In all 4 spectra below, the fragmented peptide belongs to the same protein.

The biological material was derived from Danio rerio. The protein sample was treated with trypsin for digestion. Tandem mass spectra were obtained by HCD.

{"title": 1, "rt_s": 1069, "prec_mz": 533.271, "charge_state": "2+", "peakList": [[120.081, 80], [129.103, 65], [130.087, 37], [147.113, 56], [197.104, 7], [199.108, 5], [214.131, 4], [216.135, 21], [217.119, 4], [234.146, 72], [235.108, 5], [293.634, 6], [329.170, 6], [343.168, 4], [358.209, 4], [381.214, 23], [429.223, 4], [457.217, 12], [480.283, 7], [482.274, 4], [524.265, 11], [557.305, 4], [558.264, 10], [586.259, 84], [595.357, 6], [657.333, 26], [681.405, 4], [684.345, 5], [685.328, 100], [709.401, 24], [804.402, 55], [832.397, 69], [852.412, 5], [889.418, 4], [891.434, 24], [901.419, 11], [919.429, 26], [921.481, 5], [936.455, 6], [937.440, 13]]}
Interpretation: GRNEEVFSK, probability 99%
What each peak is: 120.081 = imm. F | 129.103 = y1-H2O | 130.087 = y1-NH3 | 147.113 = y1 | 197.104 = b2-NH3 | 214.131 = b2 | 216.135 = y2-H2O | 217.119 = y2-NH3 | 234.146 = y2 | 235.108 = internal-FS | 293.634 = b5(2+) | 343.168 = b6(2+) | 381.214 = y3 | 429.223 = a4 | 457.217 = b4 | 480.283 = y4 | 524.265 = parent-H2O(2+) | 558.264 = a5 | 586.259 = b5 | 657.333 = a6 | 685.328 = b6 | 804.402 = a7 | 832.397 = b7 | 852.412 = y7 | 891.434 = a8 | 901.419 = b8-H2O | 919.429 = b8
Apparently also in the isolation window: RPEVLNPNK (2+), giving 358.209 = y3 | 482.274 = b4 | 595.357 = b5 | 709.401 = b6

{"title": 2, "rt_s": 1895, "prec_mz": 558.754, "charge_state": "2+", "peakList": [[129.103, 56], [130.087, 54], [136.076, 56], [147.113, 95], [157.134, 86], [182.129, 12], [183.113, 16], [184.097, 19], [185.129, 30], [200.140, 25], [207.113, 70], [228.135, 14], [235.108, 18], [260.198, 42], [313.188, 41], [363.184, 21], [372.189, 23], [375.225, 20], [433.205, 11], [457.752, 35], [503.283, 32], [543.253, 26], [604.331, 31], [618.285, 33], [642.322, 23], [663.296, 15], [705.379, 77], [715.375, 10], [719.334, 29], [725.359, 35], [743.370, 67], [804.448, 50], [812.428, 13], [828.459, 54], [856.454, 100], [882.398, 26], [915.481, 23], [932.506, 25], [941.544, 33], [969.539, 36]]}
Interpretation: SFYTGGAGNDK, probability 99%
What each peak is: 129.103 = y1-H2O | 130.087 = y1-NH3 | 136.076 = imm. Y | 147.113 = y1 | 207.113 = a2 | 235.108 = b2 | 433.205 = y4 | 543.253 = y6-H2O | 618.285 = y7 | 719.334 = y8 | 882.398 = y9
Apparently also in the isolation window: REQEVTLLK (2+), giving 260.198 = y2 | 642.322 = b5 | 743.370 = b6 | 856.454 = b7 | 969.539 = b8

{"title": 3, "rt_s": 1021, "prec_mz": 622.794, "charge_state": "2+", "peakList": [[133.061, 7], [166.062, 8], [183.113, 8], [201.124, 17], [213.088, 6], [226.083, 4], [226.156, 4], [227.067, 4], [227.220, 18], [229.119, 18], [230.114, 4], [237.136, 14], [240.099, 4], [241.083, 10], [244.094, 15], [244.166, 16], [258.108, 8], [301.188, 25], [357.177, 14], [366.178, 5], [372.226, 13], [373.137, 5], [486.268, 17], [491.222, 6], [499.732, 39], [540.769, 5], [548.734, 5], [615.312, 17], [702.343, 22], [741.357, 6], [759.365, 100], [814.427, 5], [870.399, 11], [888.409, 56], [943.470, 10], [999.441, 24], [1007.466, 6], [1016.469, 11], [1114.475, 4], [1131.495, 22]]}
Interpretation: LDQEGSENAGPK, probability 99%
What each peak is: 201.124 = a2 | 226.156 = y2-H2O | 229.119 = b2 | 230.114 = internal-QE-CO | 240.099 = internal-QE-H2O | 244.094 = internal-DQ | 244.166 = y2 | 258.108 = internal-QE | 301.188 = y3 | 357.177 = b3 | 372.226 = y4 | 373.137 = internal-DQE | 486.268 = y5 | 499.732 = y10-H2O(2+) | 615.312 = y6 | 702.343 = y7 | 741.357 = y8-H2O | 759.365 = y8 | 870.399 = y9-H2O | 888.409 = y9 | 999.441 = y10-NH3 | 1016.469 = y10 | 1114.475 = y11-NH3 | 1131.495 = y11

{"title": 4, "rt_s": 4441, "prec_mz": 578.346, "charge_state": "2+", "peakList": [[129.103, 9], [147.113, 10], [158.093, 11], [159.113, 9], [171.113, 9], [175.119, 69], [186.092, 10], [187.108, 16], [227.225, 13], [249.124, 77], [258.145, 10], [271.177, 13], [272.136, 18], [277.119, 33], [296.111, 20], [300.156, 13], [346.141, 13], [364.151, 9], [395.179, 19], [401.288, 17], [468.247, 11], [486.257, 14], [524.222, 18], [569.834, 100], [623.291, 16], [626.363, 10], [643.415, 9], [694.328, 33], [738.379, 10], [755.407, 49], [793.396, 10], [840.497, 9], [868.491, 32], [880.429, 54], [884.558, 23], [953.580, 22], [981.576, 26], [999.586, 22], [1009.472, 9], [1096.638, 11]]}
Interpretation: RDQLLELLR, probability 99%
What each peak is: 158.093 = y1-NH3 | 175.119 = y1 | 271.177 = y2-NH3 | 272.136 = b2 | 401.288 = y3 | 569.834 = parent-NH3(2+) | 626.363 = b5 | 643.415 = y5 | 738.379 = b6-NH3 | 755.407 = b6 | 840.497 = a7 | 868.491 = b7 | 884.558 = y7 | 953.580 = a8 | 981.576 = b8 | 999.586 = y8

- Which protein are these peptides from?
  Probable ATP-dependent RNA helicase DDX4 isoform X1 (ddx4, A0AC58GIH0).

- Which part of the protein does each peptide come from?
  SFYTGGAGNDK (112-122), GRNEEVFSK (286-294), LDQEGSENAGPK (301-312), RDQLLELLR (597-605).

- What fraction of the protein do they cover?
  41 of 796 residues covered (5%).